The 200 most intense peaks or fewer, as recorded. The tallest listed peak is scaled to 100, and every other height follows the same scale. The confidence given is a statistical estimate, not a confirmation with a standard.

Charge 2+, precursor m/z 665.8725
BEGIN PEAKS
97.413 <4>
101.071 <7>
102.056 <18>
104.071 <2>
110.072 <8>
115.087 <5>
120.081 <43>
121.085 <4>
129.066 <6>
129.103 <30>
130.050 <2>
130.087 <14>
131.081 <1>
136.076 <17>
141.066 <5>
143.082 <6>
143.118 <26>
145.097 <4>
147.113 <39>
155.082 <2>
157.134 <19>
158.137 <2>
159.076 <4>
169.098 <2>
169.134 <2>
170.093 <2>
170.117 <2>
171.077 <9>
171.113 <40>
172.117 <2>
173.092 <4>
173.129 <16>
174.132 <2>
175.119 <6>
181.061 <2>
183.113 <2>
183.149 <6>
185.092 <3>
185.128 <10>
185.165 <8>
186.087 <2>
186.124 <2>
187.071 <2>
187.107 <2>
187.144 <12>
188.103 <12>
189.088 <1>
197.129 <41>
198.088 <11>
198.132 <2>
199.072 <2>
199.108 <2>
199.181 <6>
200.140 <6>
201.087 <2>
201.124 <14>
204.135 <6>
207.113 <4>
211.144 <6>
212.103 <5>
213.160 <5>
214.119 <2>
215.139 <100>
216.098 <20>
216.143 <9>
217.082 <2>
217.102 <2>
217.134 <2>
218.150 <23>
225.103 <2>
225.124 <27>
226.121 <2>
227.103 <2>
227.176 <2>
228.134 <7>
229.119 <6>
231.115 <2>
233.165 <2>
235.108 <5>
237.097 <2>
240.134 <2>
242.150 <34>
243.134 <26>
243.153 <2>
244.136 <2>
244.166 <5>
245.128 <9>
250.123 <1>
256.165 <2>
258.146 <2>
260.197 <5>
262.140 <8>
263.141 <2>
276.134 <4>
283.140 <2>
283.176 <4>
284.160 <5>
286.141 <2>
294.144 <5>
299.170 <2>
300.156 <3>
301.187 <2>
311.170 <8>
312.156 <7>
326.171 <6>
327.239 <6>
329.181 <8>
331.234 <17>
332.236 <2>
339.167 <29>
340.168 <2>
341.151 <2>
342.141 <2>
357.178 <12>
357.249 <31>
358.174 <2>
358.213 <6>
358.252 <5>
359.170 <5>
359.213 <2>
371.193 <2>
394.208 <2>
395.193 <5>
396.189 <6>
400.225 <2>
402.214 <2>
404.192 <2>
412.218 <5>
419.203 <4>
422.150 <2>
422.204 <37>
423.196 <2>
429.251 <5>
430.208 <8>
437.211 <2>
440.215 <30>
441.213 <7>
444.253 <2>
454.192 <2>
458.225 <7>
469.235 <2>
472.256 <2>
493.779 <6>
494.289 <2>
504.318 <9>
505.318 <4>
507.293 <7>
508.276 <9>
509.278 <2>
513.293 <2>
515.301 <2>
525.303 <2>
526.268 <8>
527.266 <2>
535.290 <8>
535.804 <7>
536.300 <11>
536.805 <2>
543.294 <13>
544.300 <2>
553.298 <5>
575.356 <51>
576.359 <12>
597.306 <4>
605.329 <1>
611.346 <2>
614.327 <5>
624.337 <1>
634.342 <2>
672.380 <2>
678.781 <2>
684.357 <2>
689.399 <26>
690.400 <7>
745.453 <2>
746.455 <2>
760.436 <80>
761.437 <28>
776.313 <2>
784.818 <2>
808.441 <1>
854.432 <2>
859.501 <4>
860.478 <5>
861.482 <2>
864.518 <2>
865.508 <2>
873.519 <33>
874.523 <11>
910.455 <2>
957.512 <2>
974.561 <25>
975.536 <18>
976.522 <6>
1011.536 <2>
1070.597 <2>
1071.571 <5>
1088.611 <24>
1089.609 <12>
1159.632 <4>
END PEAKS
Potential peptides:
- ELNTLANPFLAK	99%
Calculated mass: 1329.7293 Da
Mass error: +0.9 ppm
Explained intensity: 56%
Neutral mass: 1329.730 Da
Stretches of unproven order: E1-L2, P8-F9
Fragment annotation:
y1: 147.113
y2: 218.150
y3: 331.234
y5: 575.356
y6: 689.399
y7: 760.436
y8: 873.519
y9: 974.561
y10: 1088.611
b2: 243.134
b3: 357.178
b4: 458.225
y1-H2O: 129.103
y1-NH3: 130.087
y2-H2O: 200.140
y2-NH3: 201.124
y10-H2O: 1070.597
y10-H2O²⁺: 535.804
y10-NH3²⁺: 536.300
b2-H2O: 225.124
b3-H2O: 339.167
b4-H2O: 440.215
b5-H2O: 553.298
b6-H2O: 624.337
a1: 102.056
a2: 215.139
a3: 329.181
LA-CO internal: 157.134
LA internal: 185.128
AN internal: 186.087
NT-CO internal: 188.103
NT-H2O internal: 198.088
NP internal: 212.103
NT internal: 216.098
PF-CO internal: 217.134
LN internal: 228.134
PF internal: 245.128
ANP internal: 283.140
LAN internal: 299.170
PFL internal: 358.213
NPF internal: 359.170
PFLA internal: 429.251
ANPF internal: 430.208
NPFL internal: 472.256
imm. F: 120.081
imm. F 13C: 121.085
LA-CO internal 13C: 158.137
a2 13C: 216.143
NT internal 13C: 217.102
b2 13C: 244.136
y3 13C: 332.236
b3-H2O 13C: 340.168
PFL internal 13C: 359.213
y10-NH3²⁺ 13C: 536.805
y5 13C: 576.359
y6 13C: 690.400
y7 13C: 761.437
y8 13C: 874.523
y10 13C: 1089.609

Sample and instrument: The sample under study is from Homo sapiens. Experimental condition: material: cord blood-derived erythroid cells; fraction: SCX fraction 1; method: Q Exactive, label-free. The technique used to fragment the peptides was HCD.